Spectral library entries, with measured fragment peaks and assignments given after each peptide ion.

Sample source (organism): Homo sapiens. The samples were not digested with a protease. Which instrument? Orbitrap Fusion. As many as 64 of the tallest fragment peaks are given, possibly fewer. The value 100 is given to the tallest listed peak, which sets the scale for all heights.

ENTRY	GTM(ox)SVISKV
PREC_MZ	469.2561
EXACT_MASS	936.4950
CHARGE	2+
# Peak m/z,abundance,ion
84.044,1,
84.081,7,K-NH3 immonium
86.060,3,
86.096,5,L/I immonium
113.071,5,
118.086,4,y1
120.048,1,
129.102,25,
131.081,6,a2
141.065,1,b2-H2O
141.102,1,
159.076,5,b2
159.113,1,internal SV-CO
173.482,4,
187.108,2,internal SV
198.124,2,internal SK-H2O
216.134,13,internal SK
217.064,1,internal M(ox)S-H2O
224.103,1,
229.155,1,y2-NH3
234.145,1,
235.075,3,internal M(ox)S
246.181,8,y2
270.145,1,
288.102,3,b3-H2O
288.666,1,
306.112,3,b3
311.207,1,internal ISK-H2O
315.203,1,y3-H2O
329.219,2,internal ISK
333.214,13,y3
334.144,4,internal M(ox)SV
358.221,2,
375.134,3,b4-H2O
393.146,2,b4
396.236,2,
428.252,2,
428.286,1,y4-H2O
440.745,1,y8^2
446.209,2,
446.298,19,y4
456.191,2,
464.217,1,a5
465.294,2,
474.204,6,b5-H2O
492.213,6,b5
544.225,2,
545.366,3,y5
587.288,4,b6-H2O
605.299,4,b6
614.388,2,y6-H2O
632.399,18,y6
655.857,1,
674.322,2,b7-H2O
692.330,4,b7
715.436,2,y7-CH4SO
761.424,2,y7-H2O
779.435,27,y7
820.426,22,b8
839.441,7,
891.502,5,
919.492,33,
937.503,100,precursor
Estimated confidence: almost certain

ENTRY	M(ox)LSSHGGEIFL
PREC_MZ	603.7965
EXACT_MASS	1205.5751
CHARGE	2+
# Peak m/z,abundance,ion
86.095,8,L/I immonium
110.071,2,H immonium
120.081,27,F immonium
132.102,4,y1
173.480,1,
233.132,3,a2
233.165,1,
261.127,1,b2
279.171,14,y2
381.152,1,internal HGGE
408.171,2,b8^2
432.714,1,
450.716,2,
544.255,1,a5
555.216,2,
572.250,1,b5
622.296,1,b7-CH4SO
668.300,1,
686.292,1,b7
723.343,1,
751.337,7,b8-CH4SO
787.338,2,a8
797.325,1,b8-H2O
815.334,23,b8
836.426,1,
850.269,1,
864.421,6,b9-CH4SO
900.422,4,a9
910.409,1,b9-H2O
928.419,58,b9
946.463,2,y9
1011.488,1,b10-CH4SO
1047.486,6,a10
1075.485,39,b10
1188.569,3,
1206.584,100,precursor
Estimated confidence: almost certain

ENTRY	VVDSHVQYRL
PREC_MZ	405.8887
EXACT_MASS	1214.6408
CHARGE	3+
# Peak m/z,abundance,ion
86.095,2,L/I immonium
110.071,16,H immonium
120.081,7,
129.102,2,
136.076,2,Y immonium
143.118,1,
164.118,2,
171.150,16,a2
173.484,2,
175.119,1,
179.093,1,
197.103,1,internal SH-CO
199.144,6,b2
208.072,1,
209.140,2,internal HV-CO
225.099,4,internal SH
228.135,1,internal VQ
237.135,2,internal HV
247.108,1,
271.177,1,y2-NH3
288.204,1,y2
304.105,2,
322.115,3,internal DSH-H2O
338.183,2,
340.126,5,internal DSH
421.184,1,
439.194,3,internal VDSH
451.266,4,y3
452.718,1,
466.242,5,
549.286,1,
558.290,2,
562.301,1,y4-NH3
565.310,9,
579.327,17,y4
678.394,20,y5
702.369,5,
789.403,3,
794.410,1,
815.452,14,y6
821.393,3,
902.485,15,y7
905.475,2,
922.500,2,
934.472,1,
950.496,2,
985.487,1,
987.490,3,
999.503,3,y8-H2O
1003.505,1,
1017.510,100,y8
1044.572,6,
1086.551,3,
1098.567,4,y9-H2O
1116.582,66,y9
1197.620,16,
1214.647,45,
Estimated confidence: almost certain

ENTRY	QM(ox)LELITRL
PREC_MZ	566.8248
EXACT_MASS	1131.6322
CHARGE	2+
# Peak m/z,abundance,ion
84.044,1,E-H2O immonium
86.096,5,L/I immonium
166.098,1,
167.082,2,
195.077,4,
215.139,1,
243.134,3,
259.075,6,b2-NH3
344.164,1,
372.159,3,b3-NH3
389.251,5,y3
428.608,6,
428.942,5,
501.202,3,b4-NH3
502.336,9,y4
614.285,2,b5-NH3
615.420,10,y5
631.379,2,
726.451,2,y6-H2O
727.372,1,b6-NH3
744.461,12,y6
857.545,13,y7
937.546,1,b8-CH4SO
940.582,1,y8-CH4SO
1001.545,4,b8
1050.634,7,
1114.631,34,
1116.616,1,
1132.642,100,precursor
Estimated confidence: almost certain